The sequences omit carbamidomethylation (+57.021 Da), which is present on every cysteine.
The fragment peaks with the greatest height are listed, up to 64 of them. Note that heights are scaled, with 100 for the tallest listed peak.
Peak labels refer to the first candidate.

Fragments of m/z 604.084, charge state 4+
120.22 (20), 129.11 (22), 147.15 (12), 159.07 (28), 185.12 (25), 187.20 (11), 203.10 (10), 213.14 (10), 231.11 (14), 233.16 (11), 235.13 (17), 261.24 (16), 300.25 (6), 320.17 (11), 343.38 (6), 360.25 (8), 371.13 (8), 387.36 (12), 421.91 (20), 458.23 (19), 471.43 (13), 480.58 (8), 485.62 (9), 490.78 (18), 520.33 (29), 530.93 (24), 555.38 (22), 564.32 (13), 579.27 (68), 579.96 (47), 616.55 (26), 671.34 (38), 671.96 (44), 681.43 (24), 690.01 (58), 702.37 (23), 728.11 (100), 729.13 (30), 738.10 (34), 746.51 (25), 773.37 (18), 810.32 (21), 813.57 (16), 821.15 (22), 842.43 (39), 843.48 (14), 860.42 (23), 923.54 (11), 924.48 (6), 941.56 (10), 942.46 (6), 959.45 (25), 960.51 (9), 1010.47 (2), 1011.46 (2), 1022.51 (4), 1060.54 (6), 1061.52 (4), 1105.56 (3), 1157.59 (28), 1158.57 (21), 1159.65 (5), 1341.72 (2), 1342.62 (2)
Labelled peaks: y1 = 147.15; y2 = 261.24; y3 = 360.25; y7 = 810.32; y8 = 923.54; y9 = 1060.54; y9++ = 530.93; y10 = 1157.59; y10++ = 579.27; y12 = 1341.72; y12++ = 671.34; y13++ = 728.11; y13+++ = 485.62; y15++ = 821.15; b4 = 458.23; b5 = 555.38; b6 = 702.37; b7 = 773.37; b7++ = 387.36; b8 = 860.42; b9 = 959.45; y1-H2O = 129.11; b2-NH3 = 213.14; b8-H2O = 842.43; b9-H2O = 941.56; b8-H2O isotope = 843.48; y8 isotope = 924.48; b9 isotope = 960.51; y9 isotope = 1061.52; y10 isotope = 1158.57; y12 isotope = 1342.62
ID: KTVEPFASVIALPHLFSSEVNK - 99%
Modified residues: none
Matched intensity: 52%
Bond coverage: 14 of 21
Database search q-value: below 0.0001
Protein: Large ribosomal subunit protein uL1m (Mrpl1, Q99N96)
Location: 140-161
Observed mass: 2412.307 Da

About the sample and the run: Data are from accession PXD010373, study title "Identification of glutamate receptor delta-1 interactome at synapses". Taxon: Mus musculus. Conditions of this sample: strain: Swiss; material: brain synaptic membrane fraction; time: postnatal day 15; extract: immunoprecipitation, on-bead tryptic digest. Digestion enzyme: trypsin. Instrument and fragmentation method: Orbitrap Fusion Lumos, HCD. Fragment tolerance: 0.5 m/z.